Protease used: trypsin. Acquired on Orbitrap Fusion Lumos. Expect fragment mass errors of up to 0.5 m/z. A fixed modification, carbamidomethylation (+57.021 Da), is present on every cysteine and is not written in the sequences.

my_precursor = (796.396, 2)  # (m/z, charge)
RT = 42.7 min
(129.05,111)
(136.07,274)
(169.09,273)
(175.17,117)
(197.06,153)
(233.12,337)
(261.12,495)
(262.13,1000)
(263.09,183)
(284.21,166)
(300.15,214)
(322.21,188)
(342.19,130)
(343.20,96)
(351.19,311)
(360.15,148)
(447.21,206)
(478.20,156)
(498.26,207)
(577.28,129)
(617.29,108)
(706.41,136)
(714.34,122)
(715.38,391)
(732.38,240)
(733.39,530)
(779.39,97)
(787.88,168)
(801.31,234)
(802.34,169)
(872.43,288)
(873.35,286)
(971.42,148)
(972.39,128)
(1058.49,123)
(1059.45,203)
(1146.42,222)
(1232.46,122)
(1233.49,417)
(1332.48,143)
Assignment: YPVSSSVASHVTDSR
Est. probability: 85%
Formula: C67H106N20O25 | Monoisotopic mass: 1590.7638 Da | Bonds covered: 12 of 14 | Order not fixed by the main ion series: Y1-P2, T12-D13
Ion assignments: 175.17 = y1 | 233.12 = a2 | 261.12 = b2 | 262.13 = y2 | 342.19 = b3-H2O | 360.15 = b3 | 447.21 = b4 | 478.20 = y4 | 577.28 = y5 | 617.29 = y12²⁺ | 714.34 = y6 | 801.31 = y7 | 872.43 = y8 | 971.42 = y9 | 1058.49 = y10 | 1232.46 = y12